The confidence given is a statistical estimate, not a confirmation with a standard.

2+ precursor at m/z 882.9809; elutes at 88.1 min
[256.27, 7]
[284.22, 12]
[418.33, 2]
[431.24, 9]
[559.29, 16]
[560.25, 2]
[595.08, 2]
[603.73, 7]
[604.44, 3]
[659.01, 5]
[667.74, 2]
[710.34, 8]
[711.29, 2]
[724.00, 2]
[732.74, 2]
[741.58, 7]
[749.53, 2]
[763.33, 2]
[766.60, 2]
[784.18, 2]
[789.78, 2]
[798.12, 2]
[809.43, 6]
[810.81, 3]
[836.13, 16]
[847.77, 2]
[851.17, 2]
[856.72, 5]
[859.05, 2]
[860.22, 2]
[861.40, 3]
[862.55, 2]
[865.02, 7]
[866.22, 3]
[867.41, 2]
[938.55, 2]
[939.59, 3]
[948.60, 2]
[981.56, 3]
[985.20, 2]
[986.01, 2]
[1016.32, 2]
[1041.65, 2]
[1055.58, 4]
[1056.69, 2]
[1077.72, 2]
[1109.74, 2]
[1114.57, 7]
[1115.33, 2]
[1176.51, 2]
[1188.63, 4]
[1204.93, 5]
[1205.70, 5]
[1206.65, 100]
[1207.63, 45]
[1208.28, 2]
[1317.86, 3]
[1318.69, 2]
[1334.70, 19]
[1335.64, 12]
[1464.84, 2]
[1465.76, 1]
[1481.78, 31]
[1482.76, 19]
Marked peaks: 710.34 y6, 809.43 y7, 981.56 y9, 1206.65 y11, 603.73 y11^2+, 1334.70 y12, 1481.78 y13, 741.58 y13^2+, 284.22 b2, 431.24 b3, 559.29 b4, 1055.58 b9, 1188.63 y11-H2O, 659.01 y12-H2O^2+, 1464.84 y13-NH3, 938.55 b8-H2O, 939.59 b8-NH3, 256.27 a2, 560.25 b4 iso1, 711.29 y6 iso1, 1056.69 b9 iso1, 1207.63 y11 iso1, 1335.64 y12 iso1, 1465.76 y13-NH3 iso1, 1482.76 y13 iso1
Hits: {"[Carbamidomethyl]-ILFQPQTAVYESLAK": "85%", "something else": "15%"}
Chemical formula: C82H129N19O24
Error: +0.8 ppm
Bonds covered: 6 of 14
Measured neutral mass: 1763.947 Da

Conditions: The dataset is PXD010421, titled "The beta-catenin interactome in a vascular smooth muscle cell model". Sample organism: Rattus norvegicus. Sample conditions: strain: A10 (ATCC CRL-1476); material: aortic vascular smooth muscle cells; medium: high glucose DMEM with 10% fetal bovine serum; treatment: anti-beta-catenin antibody pull-down; extract: immunoprecipitate eluate. Cleaved with trypsin. Acquisition details: instrument LTQ Orbitrap Elite, fragmentation CID. Fragment tolerance: 0.5 m/z.